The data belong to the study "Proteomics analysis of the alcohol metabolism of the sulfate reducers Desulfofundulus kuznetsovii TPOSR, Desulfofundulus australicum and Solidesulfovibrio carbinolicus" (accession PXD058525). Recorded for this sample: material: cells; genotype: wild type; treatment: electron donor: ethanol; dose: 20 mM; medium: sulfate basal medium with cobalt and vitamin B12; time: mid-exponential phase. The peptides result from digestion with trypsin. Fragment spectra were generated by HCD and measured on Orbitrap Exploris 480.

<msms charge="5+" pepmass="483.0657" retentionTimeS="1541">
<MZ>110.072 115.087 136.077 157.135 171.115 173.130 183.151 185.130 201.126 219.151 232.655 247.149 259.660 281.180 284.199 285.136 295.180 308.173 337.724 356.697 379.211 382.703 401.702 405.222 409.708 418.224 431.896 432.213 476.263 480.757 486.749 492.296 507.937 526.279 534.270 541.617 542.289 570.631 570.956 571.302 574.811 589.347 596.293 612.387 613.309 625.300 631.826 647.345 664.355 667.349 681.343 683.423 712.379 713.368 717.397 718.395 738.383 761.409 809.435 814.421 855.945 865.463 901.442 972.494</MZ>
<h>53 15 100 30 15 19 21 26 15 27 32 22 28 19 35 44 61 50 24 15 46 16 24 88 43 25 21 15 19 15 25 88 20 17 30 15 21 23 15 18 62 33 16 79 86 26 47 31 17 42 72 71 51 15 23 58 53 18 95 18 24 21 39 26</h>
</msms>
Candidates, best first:
1) IGHLAPLSTVEHAIYPVSHNQK | 0.99
Modifications: none
Elemental formula: C109H171N31O31
Precursor error: +6.8 ppm
Explained intensity: 49%
Measured neutral mass: 2410.292 Da
Assignments: {"526.28": "y4", "613.31": "y5", "712.38": "y6", "356.70": "y6++", "809.44": "y7", "405.22": "y7++", "972.49": "y8", "486.75": "y8++", "647.35": "y11++", "431.90": "y11+++", "761.41": "y13++", "507.94": "y13+++", "541.62": "y14+++", "570.63": "y15+++", "664.36": "y18+++", "171.12": "b2", "308.17": "b3", "492.30": "b5", "589.35": "b6", "295.18": "b6++", "596.29": "y5-NH3", "157.14": "internal-LA-CO", "173.13": "internal-LS-CO", "185.13": "internal-LA", "201.13": "internal-LS", "379.21": "internal-GHLA", "110.07": "immonium H", "136.08": "immonium Y"}